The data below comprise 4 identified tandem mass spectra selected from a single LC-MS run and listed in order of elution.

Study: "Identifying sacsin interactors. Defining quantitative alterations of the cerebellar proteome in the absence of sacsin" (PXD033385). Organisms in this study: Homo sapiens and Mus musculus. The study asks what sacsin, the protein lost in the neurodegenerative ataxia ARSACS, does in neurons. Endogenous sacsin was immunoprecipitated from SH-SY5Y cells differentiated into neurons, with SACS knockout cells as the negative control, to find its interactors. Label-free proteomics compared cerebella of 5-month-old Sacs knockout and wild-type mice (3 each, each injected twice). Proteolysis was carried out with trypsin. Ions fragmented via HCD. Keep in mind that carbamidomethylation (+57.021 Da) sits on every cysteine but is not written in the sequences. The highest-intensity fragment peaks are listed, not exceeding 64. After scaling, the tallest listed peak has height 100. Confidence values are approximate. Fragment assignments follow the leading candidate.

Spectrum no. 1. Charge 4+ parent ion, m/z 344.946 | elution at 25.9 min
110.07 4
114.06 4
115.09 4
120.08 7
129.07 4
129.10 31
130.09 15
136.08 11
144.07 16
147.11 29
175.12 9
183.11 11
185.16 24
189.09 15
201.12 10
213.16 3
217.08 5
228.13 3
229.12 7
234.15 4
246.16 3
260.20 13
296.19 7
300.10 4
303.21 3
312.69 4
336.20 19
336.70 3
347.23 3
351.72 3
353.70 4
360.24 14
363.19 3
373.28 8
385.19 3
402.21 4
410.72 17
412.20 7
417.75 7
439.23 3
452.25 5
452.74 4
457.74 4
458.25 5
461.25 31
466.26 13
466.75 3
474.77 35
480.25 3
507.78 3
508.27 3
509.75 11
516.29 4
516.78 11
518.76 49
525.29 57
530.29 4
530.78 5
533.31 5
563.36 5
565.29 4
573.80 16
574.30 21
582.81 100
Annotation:
| m/z | ion |
|---|---|
| 582.81 | y9++ |
| 525.29 | y8++ |
| 474.77 | y7++ |
| 129.10 | y1-H2O+ |
| 147.11 | y1+ |
| 185.16 | a2+ |
| 574.30 | y9-NH3++ |
| 573.80 | y9-H2O++ |
| 189.09 | internal-DT-CO |
| 130.09 | y1-NH3+ |
| 360.24 | y5++ |
| 466.26 | y7-NH3++ |
| 516.78 | y8-NH3++ |
| 201.12 | internal-LD-CO |
| 417.75 | y6++ |
| 120.08 | imm F |
| 229.12 | internal-LD |
| 563.36 | y4+ |
| 217.08 | internal-DT |
| 516.29 | y8-H2O++ |
| 213.16 | b2+ |
| 351.72 | y5-NH3++ |
| 303.21 | y2+ |
Best hit: VLDTNDRFLRK 0.99
Stretches of unproven order: V1-L2, F8-L9

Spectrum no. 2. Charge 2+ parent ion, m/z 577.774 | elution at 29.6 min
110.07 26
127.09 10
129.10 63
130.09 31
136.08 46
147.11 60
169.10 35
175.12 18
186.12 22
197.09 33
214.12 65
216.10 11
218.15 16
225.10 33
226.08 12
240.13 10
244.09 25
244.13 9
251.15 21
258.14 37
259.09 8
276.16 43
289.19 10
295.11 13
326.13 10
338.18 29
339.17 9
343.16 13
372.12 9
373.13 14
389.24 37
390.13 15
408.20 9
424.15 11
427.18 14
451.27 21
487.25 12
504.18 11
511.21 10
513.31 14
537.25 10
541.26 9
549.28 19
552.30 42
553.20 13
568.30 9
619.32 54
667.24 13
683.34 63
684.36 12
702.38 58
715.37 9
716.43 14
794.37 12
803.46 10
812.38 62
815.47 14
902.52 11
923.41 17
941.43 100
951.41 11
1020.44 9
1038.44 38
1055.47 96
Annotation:
| m/z | ion |
|---|---|
| 941.43 | y7+ |
| 1055.47 | y8+ |
| 214.12 | b2+ |
| 683.34 | y5+ |
| 129.10 | y1-H2O+ |
| 812.38 | y6+ |
| 147.11 | y1+ |
| 136.08 | imm Y |
| 276.16 | y2+ |
| 552.30 | y4+ |
| 1038.44 | y8-NH3+ |
| 389.24 | y3+ |
| 258.14 | y2-H2O+ |
| 197.09 | b2-NH3+ |
| 130.09 | y1-NH3+ |
| 244.09 | internal-NE |
| 186.12 | a2+ |
| 923.41 | y7-H2O+ |
| 390.13 | internal-EEM |
| 373.13 | internal-NEE |
| 553.20 | internal-EEMY |
| 343.16 | b3+ |
| 295.11 | internal-MY |
| 226.08 | internal-NE-H2O |
| 794.37 | y6-H2O+ |
| 216.10 | internal-NE-CO |
| 504.18 | internal-NEEM |
| 424.15 | internal-EMY |
| 326.13 | b3-NH3+ |
| 408.20 | internal-MYI |
| 372.12 | internal-EEM-H2O |
| 259.09 | internal-EE |
Best hit: VNEEMYIEK 0.99
Stretches of unproven order: none

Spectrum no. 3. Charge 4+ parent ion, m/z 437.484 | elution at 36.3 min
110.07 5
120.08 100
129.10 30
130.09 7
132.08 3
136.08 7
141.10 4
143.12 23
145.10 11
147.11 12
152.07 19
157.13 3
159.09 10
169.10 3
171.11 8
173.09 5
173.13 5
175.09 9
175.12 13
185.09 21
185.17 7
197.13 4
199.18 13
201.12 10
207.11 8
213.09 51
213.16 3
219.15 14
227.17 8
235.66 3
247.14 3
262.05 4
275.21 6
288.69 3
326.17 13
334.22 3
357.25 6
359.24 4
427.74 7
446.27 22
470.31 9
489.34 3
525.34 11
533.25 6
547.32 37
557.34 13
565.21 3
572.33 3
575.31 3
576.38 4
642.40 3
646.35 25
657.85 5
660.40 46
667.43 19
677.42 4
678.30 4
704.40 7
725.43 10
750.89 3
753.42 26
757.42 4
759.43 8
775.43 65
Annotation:
| m/z | ion |
|---|---|
| 120.08 | imm F |
| 660.40 | y6-NH3+ |
| 129.10 | y1-H2O+ |
| 219.15 | a2+ |
| 147.11 | y1+ |
| 159.09 | imm W |
| 130.09 | y1-NH3+ |
| 275.21 | y2+ |
| 110.07 | imm H |
| 657.85 | y12++ |
| 576.38 | y5+ |
| 677.42 | y6+ |
| 247.14 | b2+ |
| 288.69 | y5++ |
| 572.33 | y10++ |
| 750.89 | y13++ |
| 489.34 | y4+ |
Best hit: VFWGNHSLETSTIKK 0.99
Stretches of unproven order: V1-F2, G4-N5, H6-E9, T12-I13

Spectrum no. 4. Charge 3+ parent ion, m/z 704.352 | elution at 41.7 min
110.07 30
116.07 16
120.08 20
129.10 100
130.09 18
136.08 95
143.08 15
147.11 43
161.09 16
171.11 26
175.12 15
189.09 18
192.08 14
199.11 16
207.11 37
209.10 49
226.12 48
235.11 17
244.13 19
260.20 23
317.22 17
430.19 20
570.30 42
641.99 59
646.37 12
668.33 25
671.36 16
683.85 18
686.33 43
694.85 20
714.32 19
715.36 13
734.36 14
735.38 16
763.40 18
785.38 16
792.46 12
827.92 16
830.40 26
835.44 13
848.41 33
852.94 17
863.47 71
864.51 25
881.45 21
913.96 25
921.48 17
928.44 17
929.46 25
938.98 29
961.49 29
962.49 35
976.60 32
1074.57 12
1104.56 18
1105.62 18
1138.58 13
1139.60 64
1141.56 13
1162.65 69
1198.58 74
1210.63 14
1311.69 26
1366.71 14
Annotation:
| m/z | ion |
|---|---|
| 129.10 | y1-H2O+ |
| 136.08 | imm Y |
| 147.11 | y1+ |
| 207.11 | a2+ |
| 938.98 | y16++ |
| 260.20 | y2+ |
| 881.45 | y15++ |
| 683.85 | y11++ |
| 130.09 | y1-NH3+ |
| 1104.56 | y9+ |
| 852.94 | y14++ |
| 235.11 | b2+ |
| 1366.71 | y11+ |
Best hit: YADGPQLYVTEQTRNDIK 0.90
Stretches of unproven order: Y1-A2, P5-L7, Y8-V9, T10-D16
Likely co-fragmented peptide: DKGEIAQAYIGLK (2+), giving b2+ 244.13, y3+ 317.22, b4+ 430.19, y7+ 792.46, y10+ 1105.62, y11+ 1162.65